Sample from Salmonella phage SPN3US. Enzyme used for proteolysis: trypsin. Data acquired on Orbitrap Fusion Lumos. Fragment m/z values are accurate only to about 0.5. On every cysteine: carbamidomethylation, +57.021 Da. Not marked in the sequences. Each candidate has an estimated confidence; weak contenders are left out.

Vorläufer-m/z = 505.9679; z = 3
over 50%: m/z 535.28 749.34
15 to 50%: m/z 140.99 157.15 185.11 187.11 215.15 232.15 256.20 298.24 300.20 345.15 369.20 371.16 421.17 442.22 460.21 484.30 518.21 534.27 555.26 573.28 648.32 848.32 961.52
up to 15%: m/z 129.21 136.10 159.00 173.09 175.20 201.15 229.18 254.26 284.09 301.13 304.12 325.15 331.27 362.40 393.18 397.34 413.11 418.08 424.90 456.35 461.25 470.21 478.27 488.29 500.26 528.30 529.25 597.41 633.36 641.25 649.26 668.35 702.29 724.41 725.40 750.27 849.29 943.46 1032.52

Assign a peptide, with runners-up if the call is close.
#1 ADLALALVTLW(kyn)LGR (90%)

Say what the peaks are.
m/z 159.00: a2
m/z 173.09: y3^2
m/z 175.20: y1
m/z 187.11: b2
m/z 232.15: y2
m/z 300.20: b3
m/z 345.15: y3
m/z 371.16: b4
m/z 424.90: y7^2
m/z 484.30: b5
m/z 500.26: precursor-H2O^3
m/z 518.21: y4-NH3
m/z 535.28: y4
m/z 555.26: b6
m/z 573.28: y10^2
m/z 648.32: y5
m/z 649.26: y5 isotope
m/z 668.35: b7
m/z 749.34: y6
m/z 750.27: y6 isotope
m/z 848.32: y7
m/z 849.29: y7 isotope
m/z 961.52: y8
m/z 1032.52: y9

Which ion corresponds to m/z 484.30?
The m/z 484.30 peak is b5, meaning the first 5 residues (ADLAL), charge 1+.

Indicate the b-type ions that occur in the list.
b2, b3, b4, b5, b6 and b7.

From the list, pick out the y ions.
y1, y2, y3, y4, y5, y6, y7, y8, y9 and y10.

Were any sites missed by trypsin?
No site was missed.